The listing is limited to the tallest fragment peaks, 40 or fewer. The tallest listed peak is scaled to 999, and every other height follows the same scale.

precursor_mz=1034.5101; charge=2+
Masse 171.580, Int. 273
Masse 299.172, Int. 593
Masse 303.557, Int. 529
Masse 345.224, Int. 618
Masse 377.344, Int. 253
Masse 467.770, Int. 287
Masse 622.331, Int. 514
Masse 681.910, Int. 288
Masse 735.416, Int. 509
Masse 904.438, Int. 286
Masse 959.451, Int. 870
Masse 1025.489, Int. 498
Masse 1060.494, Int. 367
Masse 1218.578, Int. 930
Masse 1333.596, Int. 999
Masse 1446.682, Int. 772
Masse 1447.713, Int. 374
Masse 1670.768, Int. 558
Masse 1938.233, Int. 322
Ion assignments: 345.224 y(3) +IGR, 959.451 y(8), 1060.494 y(9) +T, 1218.578 y(11) +GT, 1333.596 y(12) +D, 1446.682 y(13) +L, 1670.768 y(15) +SH, 299.172 b(3) +NAL, 622.331 b(6) +VSH, 735.416 b(7) +L, 1025.489 precursor-H2O^2
Rank 1: NALVSHLDGTTPVC[Propionamide]EDIGR
P(correct): 90%
Theoretical neutral mass: 2067.0055 Da
Error: +0.1 ppm
Explained intensity: 73%
Precursor neutral mass: 2067.006 Da

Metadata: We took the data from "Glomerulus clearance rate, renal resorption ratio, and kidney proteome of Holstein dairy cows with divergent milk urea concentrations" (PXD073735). Organism(s): Bos taurus. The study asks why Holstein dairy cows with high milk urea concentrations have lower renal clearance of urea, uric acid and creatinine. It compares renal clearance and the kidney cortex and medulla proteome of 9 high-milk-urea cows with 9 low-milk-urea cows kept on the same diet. Enzyme used for proteolysis: trypsin. Recorded on Q Exactive HF.